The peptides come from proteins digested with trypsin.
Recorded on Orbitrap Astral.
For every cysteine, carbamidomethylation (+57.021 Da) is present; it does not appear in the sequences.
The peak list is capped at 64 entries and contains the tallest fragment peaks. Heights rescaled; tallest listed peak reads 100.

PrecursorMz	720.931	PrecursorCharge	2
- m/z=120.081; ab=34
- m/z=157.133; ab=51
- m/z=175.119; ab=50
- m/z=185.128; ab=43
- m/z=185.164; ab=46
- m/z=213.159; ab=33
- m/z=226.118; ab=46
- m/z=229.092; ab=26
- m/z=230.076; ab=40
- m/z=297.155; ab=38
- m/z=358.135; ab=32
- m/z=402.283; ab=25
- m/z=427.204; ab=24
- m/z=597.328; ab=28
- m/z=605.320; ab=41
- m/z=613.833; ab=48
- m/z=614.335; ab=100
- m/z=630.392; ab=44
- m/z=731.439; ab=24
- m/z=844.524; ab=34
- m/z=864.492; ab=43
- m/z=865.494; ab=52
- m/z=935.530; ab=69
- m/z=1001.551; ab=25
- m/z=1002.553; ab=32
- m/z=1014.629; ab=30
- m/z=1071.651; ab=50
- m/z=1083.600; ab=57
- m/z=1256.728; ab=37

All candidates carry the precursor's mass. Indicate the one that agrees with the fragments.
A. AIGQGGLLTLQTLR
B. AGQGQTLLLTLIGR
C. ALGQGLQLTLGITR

Choice A (AIGQGGLLTLQTLR). b and y ion matches: 8 for A, 1 for B and 5 for C.

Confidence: 99%
Peaks accounted for:
mz,ion
157.133,a2
175.119,y1
185.128,b2
630.392,y5
731.439,y6
844.524,y7
1014.629,y9
1071.651,y10
1256.728,y12